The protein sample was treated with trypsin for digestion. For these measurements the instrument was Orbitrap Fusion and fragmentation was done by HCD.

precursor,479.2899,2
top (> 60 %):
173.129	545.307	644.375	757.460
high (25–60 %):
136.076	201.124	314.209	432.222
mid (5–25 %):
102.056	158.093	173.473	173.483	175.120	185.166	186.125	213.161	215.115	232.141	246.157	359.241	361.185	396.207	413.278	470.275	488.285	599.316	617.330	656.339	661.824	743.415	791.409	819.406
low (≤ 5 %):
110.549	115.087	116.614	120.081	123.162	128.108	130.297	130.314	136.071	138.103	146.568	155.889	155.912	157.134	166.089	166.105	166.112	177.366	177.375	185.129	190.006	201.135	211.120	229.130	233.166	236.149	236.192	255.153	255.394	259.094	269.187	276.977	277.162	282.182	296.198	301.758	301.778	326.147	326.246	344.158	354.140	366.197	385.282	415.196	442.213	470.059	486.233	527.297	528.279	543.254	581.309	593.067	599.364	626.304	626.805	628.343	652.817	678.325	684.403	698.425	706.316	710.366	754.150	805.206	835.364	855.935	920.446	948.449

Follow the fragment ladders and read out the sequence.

The precursor is at m/z 479.2899, its charge is 2+, and its neutral mass is 956.565 Da.

y ladder, read from the C-terminal end, beginning with water plus a proton (19.018):
y1 175.120: +156.102 = R
y2 232.141: +57.021 = G
y3 361.185: +129.044 = E
y4 432.222: +71.037 = A
y5 545.307: +113.085 = L/I
y6 644.375: +99.068 = V
y7 757.460: +113.085 = L/I
The whole peptide (MH+) lies 200.11 above the last y ion, matching perhaps L/I + S, or T + V (order unknown)

In the b series, reading runs from the N-terminus and begins at a proton (1.007):
b2 201.124: +200.117 = perhaps L/I + S, or T + V (order unknown)
b3 314.209: +113.085 = L/I
b4 413.278: +99.069 = V

Partial sequence: [200.117]LVLAEGR. Read L as L or I.

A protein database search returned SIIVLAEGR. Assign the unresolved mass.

200.117 = SI (calculated 200.116)
Peptide mass: 956.565 Da (calculated).

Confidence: confident, 99%
Fragment matches: imm. E at 102.056, y1-NH3 at 158.093, a2 at 173.129, y1 at 175.120, int(IV-CO) at 185.166, b2 at 201.124, int(IV) at 213.161, y2-NH3 at 215.115, y2 at 232.141, b3-H2O at 296.198, b3 at 314.209, int(IIV) at 326.246, y3-NH3 at 344.158, y3 at 361.185, a4 at 385.282, b4 at 413.278, y4-NH3 at 415.196, y4 at 432.222, y5-H2O at 527.297, y5-NH3 at 528.279, y5 at 545.307, y6 at 644.375, y7 at 757.460
Likely also present: IAREEGYEEIAR, 3+, precursor 479.24. Ions: b2 at 185.129, y2 at 246.157, y3 at 359.241, b4 at 470.275, y4 at 488.285, b5 at 599.316, y5 at 617.330, b6 at 656.339, b7 at 819.406, b8 at 948.449